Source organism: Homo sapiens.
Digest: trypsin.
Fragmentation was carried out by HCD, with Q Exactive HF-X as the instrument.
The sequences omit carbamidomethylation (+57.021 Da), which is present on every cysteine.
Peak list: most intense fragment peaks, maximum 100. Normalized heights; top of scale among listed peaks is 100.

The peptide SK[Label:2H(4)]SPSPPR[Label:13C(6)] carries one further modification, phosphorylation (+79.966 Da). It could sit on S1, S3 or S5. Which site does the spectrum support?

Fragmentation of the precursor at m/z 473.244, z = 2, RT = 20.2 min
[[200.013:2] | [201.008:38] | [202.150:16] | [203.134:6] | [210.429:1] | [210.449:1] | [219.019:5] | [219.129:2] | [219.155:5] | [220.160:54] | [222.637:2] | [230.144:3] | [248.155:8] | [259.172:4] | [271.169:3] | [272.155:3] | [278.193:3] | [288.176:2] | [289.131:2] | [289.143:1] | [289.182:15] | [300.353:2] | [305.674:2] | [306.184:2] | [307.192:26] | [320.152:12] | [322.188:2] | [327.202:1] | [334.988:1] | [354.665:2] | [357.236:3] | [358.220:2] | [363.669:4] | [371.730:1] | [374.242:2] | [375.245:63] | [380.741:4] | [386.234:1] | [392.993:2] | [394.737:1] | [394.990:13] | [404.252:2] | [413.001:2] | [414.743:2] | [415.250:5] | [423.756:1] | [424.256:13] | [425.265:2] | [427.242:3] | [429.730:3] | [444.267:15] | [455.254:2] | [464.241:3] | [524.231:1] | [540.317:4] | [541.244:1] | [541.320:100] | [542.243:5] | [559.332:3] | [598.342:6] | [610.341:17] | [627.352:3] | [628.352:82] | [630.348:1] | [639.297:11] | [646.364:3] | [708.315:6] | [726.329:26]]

S5 fits b3 at 307.192, y5(2+) at 320.152 and y5 at 639.297; the alternative, S3, fails to. It is S5, and not S1, that fits b2 at 220.160, b3 at 307.192 and y6 at 726.329. The answer is S5, corresponding to SK[Label:2H(4)]SPS[Phospho]PPR[Label:13C(6)].

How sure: very strong, 99%
Assignments: 202.150 is b2-H2O, 203.134 is b2-NH3, 220.160 is b2, 222.637 is y4-H3PO4(2+), 278.193 is y2, 289.182 is b3-H2O, 307.192 is b3, 320.152 is y5(2+), 354.665 is y6-H2O(2+), 357.236 is y3-H2O, 358.220 is y3-NH3, 363.669 is y6(2+), 375.245 is y3, 380.741 is y7-H3PO4(2+), 386.234 is b4-H2O, 424.256 is precursor-H3PO4(2+), 429.730 is y7(2+), 444.267 is y4-H3PO4, 464.241 is precursor-H2O(2+), 524.231 is y4-H2O, 541.320 is y5-H3PO4, 542.243 is y4, 628.352 is y6-H3PO4, 639.297 is y5, 708.315 is y6-H2O, 726.329 is y6